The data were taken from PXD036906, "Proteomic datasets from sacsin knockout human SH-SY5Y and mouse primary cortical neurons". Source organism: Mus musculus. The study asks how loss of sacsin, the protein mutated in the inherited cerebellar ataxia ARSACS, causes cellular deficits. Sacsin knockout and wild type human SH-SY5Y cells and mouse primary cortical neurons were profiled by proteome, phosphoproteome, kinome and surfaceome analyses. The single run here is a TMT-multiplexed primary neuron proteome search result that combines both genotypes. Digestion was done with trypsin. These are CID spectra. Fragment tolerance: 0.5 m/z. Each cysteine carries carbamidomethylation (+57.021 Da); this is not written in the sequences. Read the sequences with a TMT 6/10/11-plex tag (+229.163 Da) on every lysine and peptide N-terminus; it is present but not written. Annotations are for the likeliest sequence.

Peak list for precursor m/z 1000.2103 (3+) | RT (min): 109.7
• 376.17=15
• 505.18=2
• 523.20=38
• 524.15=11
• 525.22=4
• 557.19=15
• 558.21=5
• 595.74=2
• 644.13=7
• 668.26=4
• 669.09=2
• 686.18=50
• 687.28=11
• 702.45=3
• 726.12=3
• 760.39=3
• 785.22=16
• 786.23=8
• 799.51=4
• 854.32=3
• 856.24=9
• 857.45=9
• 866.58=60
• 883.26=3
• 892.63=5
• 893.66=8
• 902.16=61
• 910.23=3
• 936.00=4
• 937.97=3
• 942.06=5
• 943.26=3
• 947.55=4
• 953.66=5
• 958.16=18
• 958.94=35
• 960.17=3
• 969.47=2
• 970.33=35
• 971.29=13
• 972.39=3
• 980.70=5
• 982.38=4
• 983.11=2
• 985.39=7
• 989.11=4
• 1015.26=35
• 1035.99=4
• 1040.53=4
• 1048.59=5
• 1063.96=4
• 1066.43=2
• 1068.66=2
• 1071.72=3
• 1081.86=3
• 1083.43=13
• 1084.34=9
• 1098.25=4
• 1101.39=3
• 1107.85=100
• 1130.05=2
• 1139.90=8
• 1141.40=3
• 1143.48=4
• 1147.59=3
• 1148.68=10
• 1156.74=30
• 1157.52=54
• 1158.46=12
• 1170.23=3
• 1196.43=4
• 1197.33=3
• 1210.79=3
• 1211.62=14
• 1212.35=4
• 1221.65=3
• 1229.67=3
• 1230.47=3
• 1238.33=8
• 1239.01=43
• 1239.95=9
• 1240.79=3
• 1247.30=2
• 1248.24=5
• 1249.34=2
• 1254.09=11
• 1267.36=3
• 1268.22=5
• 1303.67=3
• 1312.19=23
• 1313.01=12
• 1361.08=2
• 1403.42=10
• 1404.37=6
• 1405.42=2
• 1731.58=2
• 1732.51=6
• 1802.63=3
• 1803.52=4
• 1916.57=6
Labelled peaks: 376.17 y1 | 523.20 y2 | 686.18 y3 | 785.22 y4 | 856.24 y5 | 970.33 y6 | 1083.43 y7 | 1221.65 y20(2+) | 557.19 b3 | 644.13 b4 | 985.39 b7 | 1403.42 b11 | 1731.58 b14 | 866.58 b14(2+) | 1802.63 b15 | 902.16 b15(2+) | 958.94 b16(2+) | 1015.26 b17(2+) | 1107.85 b19(2+) | 1157.52 b20(2+) | 1239.01 b21(2+) | 1312.19 b22(2+) | 505.18 y2-18 | 668.26 y3-18 | 1066.43 y7-17 | 857.45 b14-18(2+) | 524.15 y2 M+1 | 558.21 b3 M+1 | 669.09 y3-18 M+1 | 687.28 y3 M+1 | 786.23 y4 M+1 | 971.29 y6 M+1 | 1084.34 y7 M+1 | 1404.37 b11 M+1 | 1803.52 b15 M+1
Proposed peptide: DLVSPEDFDGVTNLALINAVYFK, probability 99%
Modified residues: only the fixed ones | Molecular formula: C133[13C]8H218N28[15N]2O41 | Calculated mass: 2997.6105 Da | Intensity explained: 69% | Backbone bonds with an ion: 13 of 22 | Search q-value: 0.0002 | Protein match: Neuroserpin (Serpini1, O35684) | Position in protein: 165-187 | Order not fixed by the main ion series: D1-V3, P5-D7, F8-V11, T12-L14